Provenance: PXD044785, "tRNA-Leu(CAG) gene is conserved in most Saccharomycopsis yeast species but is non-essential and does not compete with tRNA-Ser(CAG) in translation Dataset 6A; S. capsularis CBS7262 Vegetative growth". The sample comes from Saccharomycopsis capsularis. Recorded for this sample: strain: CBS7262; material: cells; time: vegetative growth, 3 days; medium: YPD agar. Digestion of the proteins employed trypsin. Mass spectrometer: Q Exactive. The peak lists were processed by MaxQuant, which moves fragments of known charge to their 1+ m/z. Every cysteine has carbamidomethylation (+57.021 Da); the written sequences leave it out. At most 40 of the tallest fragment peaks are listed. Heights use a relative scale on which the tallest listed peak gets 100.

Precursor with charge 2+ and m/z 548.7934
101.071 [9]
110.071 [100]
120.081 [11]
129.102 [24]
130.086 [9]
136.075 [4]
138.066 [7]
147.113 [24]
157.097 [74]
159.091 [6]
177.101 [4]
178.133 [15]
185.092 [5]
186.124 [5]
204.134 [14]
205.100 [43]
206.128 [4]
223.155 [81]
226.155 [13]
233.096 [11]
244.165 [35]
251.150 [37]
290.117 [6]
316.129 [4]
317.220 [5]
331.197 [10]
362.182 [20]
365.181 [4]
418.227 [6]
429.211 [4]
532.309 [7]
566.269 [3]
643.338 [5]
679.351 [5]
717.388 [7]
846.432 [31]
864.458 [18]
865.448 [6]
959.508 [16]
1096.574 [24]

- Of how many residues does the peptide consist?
  9 residues long.

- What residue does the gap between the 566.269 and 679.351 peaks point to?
  The difference is 113.082, which corresponds to leucine or isoleucine (L/I), residue mass 113.084.

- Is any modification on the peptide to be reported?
  The answer is no.

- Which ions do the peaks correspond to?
  147.113 = y_1, 244.165 = y_2, 331.197 = y_3, 418.227 = y_4, 717.388 = y_6, 846.432 = y_7, 959.508 = y_8, 251.150 = b_2, 566.269 = b_4, 679.351 = b_5, 129.102 = y_1-H2O, 130.086 = y_1-NH3, 226.155 = y_2-H2O, 362.182 = b_3-H2O, 223.155 = a_2, 1096.574 = precursor, 157.097 = internal SP-CO, 185.092 = internal SP, 316.129 = internal EW, 429.211 = internal IEW, 110.071 = imm H, 159.091 = imm W

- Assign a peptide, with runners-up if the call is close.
  HIEWLSSPK (secure, 99%)

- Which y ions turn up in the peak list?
  y1, y2, y3, y4, y6, y7 and y8.

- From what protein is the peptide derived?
  New1 protein (DASC09_042930, A0AAV5QQ97, Saccharomycopsis crataegensis), residues 1162 to 1170.

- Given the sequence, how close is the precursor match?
  Computed m/z 548.7929, giving +0.9 ppm error.